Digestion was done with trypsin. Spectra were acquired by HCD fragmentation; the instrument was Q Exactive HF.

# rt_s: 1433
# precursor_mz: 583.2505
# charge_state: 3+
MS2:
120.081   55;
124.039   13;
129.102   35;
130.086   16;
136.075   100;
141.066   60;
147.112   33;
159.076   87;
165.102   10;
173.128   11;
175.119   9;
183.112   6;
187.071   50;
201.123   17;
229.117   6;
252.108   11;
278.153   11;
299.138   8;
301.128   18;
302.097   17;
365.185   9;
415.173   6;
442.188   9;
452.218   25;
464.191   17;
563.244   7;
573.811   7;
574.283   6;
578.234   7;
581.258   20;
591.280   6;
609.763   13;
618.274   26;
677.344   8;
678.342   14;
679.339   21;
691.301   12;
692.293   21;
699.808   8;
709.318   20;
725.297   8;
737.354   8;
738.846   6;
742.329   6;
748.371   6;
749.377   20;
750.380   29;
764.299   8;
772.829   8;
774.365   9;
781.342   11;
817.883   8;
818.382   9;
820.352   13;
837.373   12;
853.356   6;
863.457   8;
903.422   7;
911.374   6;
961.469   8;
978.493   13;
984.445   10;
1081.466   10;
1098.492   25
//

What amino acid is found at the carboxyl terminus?
Lysine (K).

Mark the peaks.
147.112	y(1) +K
278.153	y(2) +M
365.185	y(3) +S
452.218	y(4) +S
581.258	y(5) +E
709.318	y(6) +Q
837.373	y(7) +Q
984.445	y(8) +F
1098.492	y(9) +N
618.274	y(10)(2+) +H
699.808	y(11)(2+) +Y
781.342	y(12)(2+) +Y
187.071	b(2) +GE
764.299	b(6)
911.374	b(7) +F
129.102	y(1)-18
130.086	y(1)-17
563.244	y(5)-18
691.301	y(6)-18
820.352	y(7)-17
1081.466	y(9)-17
609.763	y(10)-17(2+)
772.829	y(12)-17(2+)
159.076	a(2)
252.108	HN internal
301.128	YH internal
415.173	YHN internal
464.191	YYH internal
578.234	YYHN internal
120.081	Imm-F
136.075	Imm-Y

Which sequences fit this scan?
GEYYHNFQQESSMK (near certain)

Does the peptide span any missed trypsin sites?
There are none.

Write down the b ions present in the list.
b2, b6 and b7.

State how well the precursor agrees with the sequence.
theoretical_mz=583.2509; error=-0.6 ppm.

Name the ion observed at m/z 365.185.
Ion y(3) is the peak at m/z 365.185: the last 3 residues (SMK), charge 1+.